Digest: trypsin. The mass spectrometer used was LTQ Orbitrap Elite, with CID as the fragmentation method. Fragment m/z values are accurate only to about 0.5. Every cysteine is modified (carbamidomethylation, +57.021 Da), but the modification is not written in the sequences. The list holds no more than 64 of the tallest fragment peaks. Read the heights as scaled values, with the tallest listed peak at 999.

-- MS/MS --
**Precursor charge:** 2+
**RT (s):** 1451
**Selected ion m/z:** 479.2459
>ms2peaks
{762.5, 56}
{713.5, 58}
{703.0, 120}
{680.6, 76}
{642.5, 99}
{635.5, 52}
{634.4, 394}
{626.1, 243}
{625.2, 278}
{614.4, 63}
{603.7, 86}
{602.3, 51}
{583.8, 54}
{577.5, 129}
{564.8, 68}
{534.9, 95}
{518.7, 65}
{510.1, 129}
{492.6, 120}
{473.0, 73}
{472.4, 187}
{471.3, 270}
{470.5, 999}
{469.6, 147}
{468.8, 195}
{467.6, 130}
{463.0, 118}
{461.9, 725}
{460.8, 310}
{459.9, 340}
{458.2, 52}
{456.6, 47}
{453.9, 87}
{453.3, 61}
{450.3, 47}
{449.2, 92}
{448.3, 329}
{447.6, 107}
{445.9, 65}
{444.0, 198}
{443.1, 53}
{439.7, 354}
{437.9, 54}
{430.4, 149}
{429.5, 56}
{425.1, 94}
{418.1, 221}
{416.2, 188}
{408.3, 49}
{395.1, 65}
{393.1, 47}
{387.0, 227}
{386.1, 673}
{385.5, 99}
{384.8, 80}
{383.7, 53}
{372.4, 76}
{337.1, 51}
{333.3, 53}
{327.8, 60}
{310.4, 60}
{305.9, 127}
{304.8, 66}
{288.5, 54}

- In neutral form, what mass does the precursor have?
  Taking the proton mass 1.00728 off the m/z and then multiplying by 2 gives 956.477 Da.

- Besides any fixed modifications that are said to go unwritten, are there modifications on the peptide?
  Yes, specifically a heavy SILAC label on R9.

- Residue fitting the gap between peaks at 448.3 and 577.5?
  The spacing of 129.2 matches glutamate (E), whose residue mass is 129.0.

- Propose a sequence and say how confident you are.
  ADHGEPIGR[Label:13C(6)]
Conf.: firm, 99%

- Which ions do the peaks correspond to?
  448.3 [y4], 577.5 [y5], 634.4 [y6], 386.1 [y7++], 444.0 [y8++], 510.1 [b5], 333.3 [y3-H2O], 470.5 [parent-H2O++], 449.2 [y4 iso1], 635.5 [y6 iso1]

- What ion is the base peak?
  Ion: parent-H2O++. m/z: 470.5. Corresponds to the whole peptide after loss of water.